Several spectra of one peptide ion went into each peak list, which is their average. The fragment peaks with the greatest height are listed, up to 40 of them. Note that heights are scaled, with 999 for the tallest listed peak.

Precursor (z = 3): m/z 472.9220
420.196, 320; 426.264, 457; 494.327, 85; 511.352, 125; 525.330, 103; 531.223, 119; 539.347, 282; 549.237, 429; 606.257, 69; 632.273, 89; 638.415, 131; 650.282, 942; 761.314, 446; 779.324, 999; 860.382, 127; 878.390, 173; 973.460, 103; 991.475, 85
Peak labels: 420.196 (y3), 426.264 (b4), 511.352 (a5), 531.223 (y4-H2O), 539.347 (b5), 549.237 (y4), 632.273 (y5-H2O), 638.415 (b6), 650.282 (y5), 761.314 (y6-H2O), 779.324 (y6), 860.382 (y7-H2O), 878.390 (y7), 973.460 (y8-H2O), 991.475 (y8)
Sequence: LLAQLVETEMNR (almost certain)
Elemental formula: C60H105N17O20S | Theoretical neutral mass: 1415.7442 Da | Bond coverage: 6 of 11 | Order taken from the database: L1-Q4, M10-R12

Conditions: Species of origin: Zea mays. Fragmentation type: CID.